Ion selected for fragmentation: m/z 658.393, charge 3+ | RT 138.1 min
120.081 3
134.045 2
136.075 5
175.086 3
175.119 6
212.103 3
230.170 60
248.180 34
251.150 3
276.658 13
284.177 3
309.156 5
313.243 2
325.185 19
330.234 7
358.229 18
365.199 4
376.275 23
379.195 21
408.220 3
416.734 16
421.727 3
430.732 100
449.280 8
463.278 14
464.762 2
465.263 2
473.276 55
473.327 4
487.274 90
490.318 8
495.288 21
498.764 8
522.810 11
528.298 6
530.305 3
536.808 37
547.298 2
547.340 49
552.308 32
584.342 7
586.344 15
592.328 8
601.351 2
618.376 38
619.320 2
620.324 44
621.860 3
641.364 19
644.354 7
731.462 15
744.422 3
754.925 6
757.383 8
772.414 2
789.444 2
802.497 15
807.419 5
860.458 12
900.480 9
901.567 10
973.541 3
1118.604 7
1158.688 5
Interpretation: (tmt)-QHGPPNIVVAIAGNK(tmt)
Probability: 99%
Modified residues: a TMT 6/10/11-plex tag on the N-terminus and a TMT 6/10/11-plex tag on K15 | Chemical formula: C83[13C]8H151N23[15N]2O23 | Explained intensity: 64% | Cleavages seen: 13 of 14 | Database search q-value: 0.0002 | From protein: Ras-related protein Rab-22A (RAB22A, Q9UL26) | Observed mass: 1972.157 Da
Peaks accounted for: int. PN at 212.103, intact tag at 230.170, b3^2 at 276.658, int. PPN at 309.156, b4^2 at 325.185, a1 at 330.234, b1 at 358.229, b5-17^2 at 365.199, y1 at 376.275, b6-18^2 at 421.727, b6^2 at 430.732, b7^2 at 487.274, y2 at 490.318, b2 at 495.288, b8-17^2 at 528.298, b8^2 at 536.808, y3 at 547.340, b3 at 552.308, b9^2 at 586.344, y4-17 at 601.351, y4 at 618.376, b10^2 at 621.860, y5 at 731.462, y6 at 802.497, b6 at 860.458, y7 at 901.567, b7 at 973.541

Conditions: Sampled organism(s): Homo sapiens. Sample conditions: material: lung tissue; clinical group: never-smoker lung adenocarcinoma without EGFR or ALK alteration; extract: tryptic peptides, high-pH reversed-phase fraction, global proteome; fraction: 16. Proteins were digested with trypsin. Measured on Q Exactive (HCD).